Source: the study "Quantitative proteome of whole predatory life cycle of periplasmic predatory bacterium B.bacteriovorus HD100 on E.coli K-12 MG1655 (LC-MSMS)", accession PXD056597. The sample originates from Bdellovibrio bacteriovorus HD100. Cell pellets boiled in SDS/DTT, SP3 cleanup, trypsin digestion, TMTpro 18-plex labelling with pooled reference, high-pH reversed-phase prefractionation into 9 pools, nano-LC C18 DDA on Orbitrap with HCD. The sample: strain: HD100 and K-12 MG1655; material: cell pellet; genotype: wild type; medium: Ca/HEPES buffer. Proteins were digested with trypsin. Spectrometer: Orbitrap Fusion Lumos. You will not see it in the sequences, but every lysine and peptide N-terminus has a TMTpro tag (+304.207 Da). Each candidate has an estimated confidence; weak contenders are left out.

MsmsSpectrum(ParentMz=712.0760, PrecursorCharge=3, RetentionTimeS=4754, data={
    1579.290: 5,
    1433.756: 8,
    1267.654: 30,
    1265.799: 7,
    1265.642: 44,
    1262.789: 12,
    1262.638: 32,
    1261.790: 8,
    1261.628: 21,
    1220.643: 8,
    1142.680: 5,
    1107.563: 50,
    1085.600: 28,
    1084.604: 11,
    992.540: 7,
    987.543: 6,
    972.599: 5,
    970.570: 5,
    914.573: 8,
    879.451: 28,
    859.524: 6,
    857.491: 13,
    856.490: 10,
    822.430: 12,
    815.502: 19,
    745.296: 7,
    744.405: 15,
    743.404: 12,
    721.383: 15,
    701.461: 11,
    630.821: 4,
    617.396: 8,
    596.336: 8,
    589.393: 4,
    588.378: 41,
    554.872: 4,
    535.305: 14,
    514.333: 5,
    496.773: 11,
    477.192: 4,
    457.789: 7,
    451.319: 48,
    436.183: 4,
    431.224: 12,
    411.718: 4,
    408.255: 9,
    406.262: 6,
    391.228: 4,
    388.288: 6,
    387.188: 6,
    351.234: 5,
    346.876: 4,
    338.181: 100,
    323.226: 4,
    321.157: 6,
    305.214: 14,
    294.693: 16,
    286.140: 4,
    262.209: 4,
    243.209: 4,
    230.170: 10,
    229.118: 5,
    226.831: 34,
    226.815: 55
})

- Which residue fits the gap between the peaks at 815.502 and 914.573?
  The observed gap, 99.071, agrees with the residue mass of valine (V), 99.068.

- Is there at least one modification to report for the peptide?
  None.

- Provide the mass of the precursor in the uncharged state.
  Subtract 1.00728 from the m/z and multiply the result by 3: 2133.206 Da.

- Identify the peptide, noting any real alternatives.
  1. TEWTGIDIVNLHK - near certain

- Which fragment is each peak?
  286.140 = internal GID, 294.693 = y(2) 2+, 305.214 = whole tag, 351.234 = y(3) 2+, 387.188 = internal TGID, 406.262 = b(1), 408.255 = y(4) 2+, 451.319 = y(1), 457.789 = y(5) 2+, 514.333 = y(6) 2+, 535.305 = b(2), 588.378 = y(2), 701.461 = y(3), 721.383 = b(3), 815.502 = y(4), 822.430 = b(4), 879.451 = b(5), 914.573 = y(5), 992.540 = b(6), 1107.563 = b(7), 1142.680 = y(7), 1220.643 = b(8), 1433.756 = b(10)